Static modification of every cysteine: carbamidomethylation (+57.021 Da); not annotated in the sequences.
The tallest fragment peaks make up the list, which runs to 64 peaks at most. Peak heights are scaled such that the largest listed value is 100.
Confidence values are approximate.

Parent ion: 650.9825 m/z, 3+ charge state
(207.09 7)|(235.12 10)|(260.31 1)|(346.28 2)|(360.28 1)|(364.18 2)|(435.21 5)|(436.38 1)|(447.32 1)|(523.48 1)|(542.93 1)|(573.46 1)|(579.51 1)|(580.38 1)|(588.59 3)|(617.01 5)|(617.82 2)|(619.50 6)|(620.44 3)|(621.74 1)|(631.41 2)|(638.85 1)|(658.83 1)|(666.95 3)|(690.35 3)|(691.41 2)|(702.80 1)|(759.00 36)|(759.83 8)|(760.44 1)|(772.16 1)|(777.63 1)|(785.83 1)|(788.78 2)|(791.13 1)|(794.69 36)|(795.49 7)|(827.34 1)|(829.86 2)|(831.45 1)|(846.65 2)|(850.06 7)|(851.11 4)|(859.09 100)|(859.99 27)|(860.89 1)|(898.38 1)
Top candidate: SFEAPEDEKDIAPFDLK (secure)
Chemical formula: C88H131N19O31
Precursor mass error: -0.1 ppm
Backbone bonds with an ion: 6 of 16
Residues whose order the peaks leave open: S1-F2, P5-D7, E8-I11, P13-K17
Labelled peaks: 207.09: a2 | 235.12: b2 | 364.18: b3 | 435.21: b4 | 436.38: b4 13C | 588.59: y10++ | 619.50: y5 | 620.44: y5 13C | 666.95: b12++ | 690.35: y6 | 759.00: y13++ | 794.69: y14++ | 850.06: y15-H2O++ | 859.09: y15++

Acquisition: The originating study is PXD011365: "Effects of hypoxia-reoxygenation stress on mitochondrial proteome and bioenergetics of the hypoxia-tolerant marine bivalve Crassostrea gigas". Origin (species): Magallana gigas. Sample details: material: gill mitochondria; extract: phosphoprotein-enriched mitochondrial proteins. Proteins were digested with trypsin. Low-resolution MS/MS; allow 0.5 m/z on fragment masses.